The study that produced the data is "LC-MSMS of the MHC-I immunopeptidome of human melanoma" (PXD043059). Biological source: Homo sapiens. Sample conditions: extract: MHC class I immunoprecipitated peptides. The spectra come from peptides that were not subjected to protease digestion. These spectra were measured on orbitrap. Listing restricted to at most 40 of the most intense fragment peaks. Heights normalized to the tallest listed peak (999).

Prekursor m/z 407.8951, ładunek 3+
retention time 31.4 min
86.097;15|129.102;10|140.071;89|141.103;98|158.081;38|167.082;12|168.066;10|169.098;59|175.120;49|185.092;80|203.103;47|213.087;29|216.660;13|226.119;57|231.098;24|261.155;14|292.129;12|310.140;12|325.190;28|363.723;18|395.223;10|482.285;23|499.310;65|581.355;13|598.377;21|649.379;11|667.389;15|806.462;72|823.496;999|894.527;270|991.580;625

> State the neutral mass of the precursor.
Mass (neutral) 1220.663 Da, computed as (m/z − 1.00728) × 3.

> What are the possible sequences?
ETPAPQVPARR (0.99)

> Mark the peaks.
175.120: y1
499.310: y4
598.377: y5
363.723: y6++
823.496: y7
894.527: y8
991.580: y9
231.098: b2
482.285: y4-NH3
581.355: y5-NH3
806.462: y7-NH3
213.087: b2-H2O
310.140: b3-H2O
203.103: a2
141.103: int PA-CO
169.098: int PA
226.119: int PQ
325.190: int PQV
649.379: int PQVPAR

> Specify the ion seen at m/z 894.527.
Ion: y8. m/z: 894.527. Corresponds to the last 8 residues (APQVPARR), charge 1+.

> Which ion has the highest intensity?
The m/z 823.496 peak is y7, meaning the last 7 residues (PQVPARR), charge 1+.

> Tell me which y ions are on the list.
y1, y4, y5, y6, y7, y8 and y9.